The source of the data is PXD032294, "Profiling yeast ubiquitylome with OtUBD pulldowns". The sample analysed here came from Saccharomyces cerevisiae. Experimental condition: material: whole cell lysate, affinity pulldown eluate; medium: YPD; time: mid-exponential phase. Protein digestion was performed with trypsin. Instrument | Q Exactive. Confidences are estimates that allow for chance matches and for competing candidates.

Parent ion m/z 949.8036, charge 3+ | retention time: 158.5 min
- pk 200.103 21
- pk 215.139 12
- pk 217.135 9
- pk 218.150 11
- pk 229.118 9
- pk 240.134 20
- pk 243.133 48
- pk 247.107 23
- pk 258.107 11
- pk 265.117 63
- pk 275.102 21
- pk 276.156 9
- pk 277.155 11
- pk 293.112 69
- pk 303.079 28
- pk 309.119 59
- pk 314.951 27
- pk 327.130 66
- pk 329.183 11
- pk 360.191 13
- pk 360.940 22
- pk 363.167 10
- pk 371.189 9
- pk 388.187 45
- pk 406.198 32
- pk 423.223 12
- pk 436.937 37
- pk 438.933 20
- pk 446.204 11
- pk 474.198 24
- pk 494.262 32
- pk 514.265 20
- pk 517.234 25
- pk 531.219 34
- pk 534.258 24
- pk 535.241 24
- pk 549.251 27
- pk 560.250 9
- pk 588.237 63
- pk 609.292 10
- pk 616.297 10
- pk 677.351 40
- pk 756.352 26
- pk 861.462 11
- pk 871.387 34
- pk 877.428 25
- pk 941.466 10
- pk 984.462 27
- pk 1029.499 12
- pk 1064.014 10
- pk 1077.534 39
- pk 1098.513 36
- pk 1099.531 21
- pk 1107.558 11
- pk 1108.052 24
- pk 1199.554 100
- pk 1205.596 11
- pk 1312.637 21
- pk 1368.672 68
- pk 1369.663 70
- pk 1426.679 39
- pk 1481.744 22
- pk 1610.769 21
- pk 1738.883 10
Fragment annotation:
- 293.11: b2
- 1368.67: y12
- 265.12: a2
- 388.19: b3-18
- 677.35: y6
- 1077.53: y10
- 406.20: b3
- 549.25: y5
- 517.23: b4-18
- 1108.05: y19^2 M+1
- 534.26: internal-YLQE
- 535.24: b4
- 1481.74: y13
- 275.10: b2-18
- 1610.77: y14
- 1107.56: y19^2
- 861.46: y8
- 1205.60: y11
- 218.15: y2
- 329.18: y3-18
- 616.30: b5-18
- 363.17: internal-AQY
- 1738.88: y15
Candidate peptides:
- EYLEVAQYLQEIYQTDAIKSDEAK [secure, 99%]
Molecular formula: C127H195N29O45; Calculated mass: 2846.3862 Da; Error: +1.0 ppm; Intensity explained: 36%; Bonds covered: 14 of 23; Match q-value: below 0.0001; Protein: 26S proteasome regulatory subunit RPN5 (RPN5, Q12250); Organism: Saccharomyces cerevisiae; Measured neutral mass: 2846.389 Da; Residues the ladder does not order: E1-Y2, A6-L9, T15-D16, A17-I18, S20-E22, A23-K24